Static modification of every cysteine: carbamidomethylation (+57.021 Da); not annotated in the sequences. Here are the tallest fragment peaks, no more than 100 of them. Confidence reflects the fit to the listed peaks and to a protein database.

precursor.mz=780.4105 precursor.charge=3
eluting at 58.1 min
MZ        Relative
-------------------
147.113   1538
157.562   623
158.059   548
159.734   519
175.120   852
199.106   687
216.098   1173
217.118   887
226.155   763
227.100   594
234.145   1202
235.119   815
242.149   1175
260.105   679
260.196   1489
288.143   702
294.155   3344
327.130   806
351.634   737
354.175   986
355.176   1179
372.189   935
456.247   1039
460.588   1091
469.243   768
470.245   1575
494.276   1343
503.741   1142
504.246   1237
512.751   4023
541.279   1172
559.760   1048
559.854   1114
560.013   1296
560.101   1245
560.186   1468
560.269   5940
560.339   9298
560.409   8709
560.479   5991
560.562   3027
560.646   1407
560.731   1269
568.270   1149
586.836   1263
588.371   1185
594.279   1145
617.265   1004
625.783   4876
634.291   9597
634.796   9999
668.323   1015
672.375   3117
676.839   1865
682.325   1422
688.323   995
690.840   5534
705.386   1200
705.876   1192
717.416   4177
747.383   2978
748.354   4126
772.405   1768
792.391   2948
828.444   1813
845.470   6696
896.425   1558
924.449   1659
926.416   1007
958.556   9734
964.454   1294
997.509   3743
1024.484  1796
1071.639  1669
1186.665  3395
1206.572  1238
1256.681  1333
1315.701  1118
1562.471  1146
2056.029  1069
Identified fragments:
147.11  y1 +K
260.20  y2 +L
588.37  y5 +NTI
717.42  y6 +E
845.47  y7 +Q
958.56  y8 +L
1071.64  y9 +I
1186.67  y10 +D
226.16  b2 +KP
512.75  b9 2+
634.29  b11 2+ +QD
690.84  b12 2+ +I
747.38  b13 2+ +L
828.44  y7-NH3
503.74  b9-H2O 2+
568.27  b10-NH3 2+
625.78  b11-NH3 2+
682.33  b12-NH3 2+
216.10  internal QS
242.15  internal LQ
504.25  b9-H2O 2+ isotope
634.80  b11 2+ isotope
Candidate sequences: {"KPFGHNQSQQDILQENTILK picked at isotope +1": "90%"}
Calculated monoisotopic mass: 2337.2077 Da
Explained intensity: 43%
Backbone bonds with an ion: 10 of 19
Order not shown by the fragments: K1-P2, F3-Q9, N16-I18

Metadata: The material is from Homo sapiens. Recorded for this sample: strain: NB4; material: cells; medium: RPMI-1640; method: label-free nanoLC-MS/MS, Q Exactive, Top10 HCD. Digestion enzyme: trypsin. Precursor fragmentation: HCD.